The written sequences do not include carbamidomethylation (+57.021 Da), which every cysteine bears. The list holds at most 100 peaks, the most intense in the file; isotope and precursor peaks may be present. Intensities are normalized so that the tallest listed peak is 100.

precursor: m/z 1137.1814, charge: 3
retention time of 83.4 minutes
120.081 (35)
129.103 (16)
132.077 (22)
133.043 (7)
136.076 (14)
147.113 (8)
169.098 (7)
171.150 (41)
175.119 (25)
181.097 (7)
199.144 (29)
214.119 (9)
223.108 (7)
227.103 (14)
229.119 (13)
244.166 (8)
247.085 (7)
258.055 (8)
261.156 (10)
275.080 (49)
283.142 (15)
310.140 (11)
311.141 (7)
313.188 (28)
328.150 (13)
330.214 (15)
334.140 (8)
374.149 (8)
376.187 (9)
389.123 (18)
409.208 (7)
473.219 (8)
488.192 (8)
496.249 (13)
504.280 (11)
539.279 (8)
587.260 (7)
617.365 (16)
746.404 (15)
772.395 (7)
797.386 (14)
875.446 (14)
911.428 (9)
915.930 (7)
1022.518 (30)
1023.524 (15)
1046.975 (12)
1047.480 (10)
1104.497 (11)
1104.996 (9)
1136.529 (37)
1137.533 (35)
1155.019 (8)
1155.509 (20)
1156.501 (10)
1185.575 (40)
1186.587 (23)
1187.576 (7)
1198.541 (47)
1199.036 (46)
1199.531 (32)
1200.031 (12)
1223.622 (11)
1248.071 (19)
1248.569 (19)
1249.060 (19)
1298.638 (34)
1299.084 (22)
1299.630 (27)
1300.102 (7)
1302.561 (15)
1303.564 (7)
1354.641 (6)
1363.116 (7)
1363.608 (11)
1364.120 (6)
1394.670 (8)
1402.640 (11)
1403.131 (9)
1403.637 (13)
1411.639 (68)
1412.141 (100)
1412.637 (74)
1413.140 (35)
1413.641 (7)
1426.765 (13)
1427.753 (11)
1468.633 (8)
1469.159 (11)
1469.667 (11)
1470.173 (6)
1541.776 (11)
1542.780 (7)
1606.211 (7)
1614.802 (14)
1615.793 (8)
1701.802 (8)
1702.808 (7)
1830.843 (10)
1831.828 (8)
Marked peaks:
* 175.119 = y1 +R
* 504.280 = y4 +SLE
* 617.365 = y5 +L
* 746.404 = y6 +E
* 875.446 = y7 +E
* 1022.518 = y8 +F
* 1185.575 = y9 +Y
* 1298.638 = y10 +L
* 1426.765 = y11 +K
* 1541.776 = y12 +D
* 1701.802 = y13 +C
* 1830.843 = y14 +E
* 915.930 = y14^2
* 1046.975 = y16^2 +FD
* 1104.497 = y17^2 +D
* 1155.019 = y18^2 +T
* 1198.541 = y19^2 +S
* 1248.071 = y20^2 +V
* 1363.116 = y22^2 +ET
* 1411.639 = y23^2 +P
* 1468.633 = y24^2 +N
* 199.144 = b2 +VV
* 313.188 = b3 +N
* 473.219 = b4 +C
* 587.260 = b5 +N
* 1402.640 = y23-18^2
* 171.150 = a2
* 214.119 = internal-VN
* 227.103 = internal-PE
* 247.085 = internal-NC-28
* 275.080 = internal-NC
* 283.142 = internal-YF-28
* 310.140 = internal-PET-18
* 311.141 = internal-YF
* 328.150 = internal-PET
* 374.149 = internal-VNC
* 389.123 = internal-NCN
* 488.192 = internal-VNCN
* 120.081 = Imm-F
* 133.043 = Imm-C(cam)
* 136.076 = Imm-Y
* 1023.524 = y8 M+1
* 1047.480 = y16^2 M+1
* 1104.996 = y17^2 M+1
* 1186.587 = y9 M+1
* 1199.036 = y19^2 M+1
* 1199.531 = y19^2 M+2
* 1200.031 = y19^2 M+3
* 1248.569 = y20^2 M+1
* 1249.060 = y20^2 M+2
* 1363.608 = y22^2 M+1
* 1364.120 = y22^2 M+2
* 1403.131 = y23-18^2 M+1
* 1403.637 = y23-18^2 M+2
* 1412.141 = y23^2 M+1
* 1412.637 = y23^2 M+2
* 1413.140 = y23^2 M+3
* 1542.780 = y12 M+1
* 1702.808 = y13 M+1
Leading candidate: VVNCNPETVSTDFDECDKLYFEELSLER at M+1, highly likely, 90%
Chemical formula: C146H222N36O54S2 | Calculated mass: 3407.5174 Da | Protein match: Carbamoyl-phosphate synthase [ammonia], mitochondrial (CPS1, P31327)

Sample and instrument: Organism of origin: Homo sapiens. Sample conditions: material: liver tissue; method: LC-MS/MS, Q Exactive HF. Fragmentation was done with HCD.